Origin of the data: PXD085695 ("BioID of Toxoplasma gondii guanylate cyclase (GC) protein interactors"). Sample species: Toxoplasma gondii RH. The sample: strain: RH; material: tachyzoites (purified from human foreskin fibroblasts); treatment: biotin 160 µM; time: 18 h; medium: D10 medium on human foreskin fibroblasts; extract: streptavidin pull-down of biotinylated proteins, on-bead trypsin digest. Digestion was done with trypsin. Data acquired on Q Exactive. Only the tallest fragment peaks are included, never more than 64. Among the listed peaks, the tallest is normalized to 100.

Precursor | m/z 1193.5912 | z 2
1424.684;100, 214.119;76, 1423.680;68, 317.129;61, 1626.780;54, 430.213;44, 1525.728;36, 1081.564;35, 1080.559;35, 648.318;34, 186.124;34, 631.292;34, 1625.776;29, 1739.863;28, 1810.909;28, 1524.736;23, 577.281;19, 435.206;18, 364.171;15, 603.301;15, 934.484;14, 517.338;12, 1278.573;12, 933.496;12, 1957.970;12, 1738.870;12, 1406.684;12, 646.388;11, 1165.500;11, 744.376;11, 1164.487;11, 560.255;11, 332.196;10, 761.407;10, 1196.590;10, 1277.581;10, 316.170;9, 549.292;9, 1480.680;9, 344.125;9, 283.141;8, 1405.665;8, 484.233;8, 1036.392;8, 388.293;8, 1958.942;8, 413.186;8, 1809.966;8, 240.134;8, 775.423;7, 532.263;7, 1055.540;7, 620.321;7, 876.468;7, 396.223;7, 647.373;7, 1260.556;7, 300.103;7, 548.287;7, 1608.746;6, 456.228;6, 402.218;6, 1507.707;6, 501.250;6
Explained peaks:
| m/z | ion |
|---|---|
| 388.293 | y3 +KLK |
| 517.338 | y4 +E |
| 775.423 | y6 +EE |
| 876.468 | y7 +T |
| 933.496 | y8 +G |
| 1080.559 | y9 +F |
| 1423.680 | y12 +PMD |
| 1524.736 | y13 +T |
| 1625.776 | y14 +T |
| 1738.870 | y15 +L |
| 214.119 | b2 +NV |
| 317.129 | b3 +C |
| 430.213 | b4 +L |
| 577.281 | b5 +F |
| 648.318 | b6 +A |
| 761.407 | b7 +L |
| 1405.665 | y12-18 |
| 1507.707 | y13-17 |
| 1608.746 | y14-17 |
| 300.103 | b3-17 |
| 413.186 | b4-17 |
| 560.255 | b5-17 |
| 631.292 | b6-17 |
| 744.376 | b7-17 |
| 186.124 | a2 |
| 402.218 | a4 |
| 620.321 | a6 |
| 316.170 | VCL internal |
| 332.196 | LFA internal |
| 364.171 | CLF internal |
| 435.206 | CLFA internal |
| 1081.564 | y9 13C |
| 1424.684 | y12 13C |
| 1525.728 | y13 13C |
| 1626.780 | y14 13C |
Putative peptide: NVCLFALTTPMDFGTEEEKLK
Confidence: 0.99
Not ruled out: none in contention
Theoretical neutral mass: 2385.1596 Da; Mass error: +3.4 ppm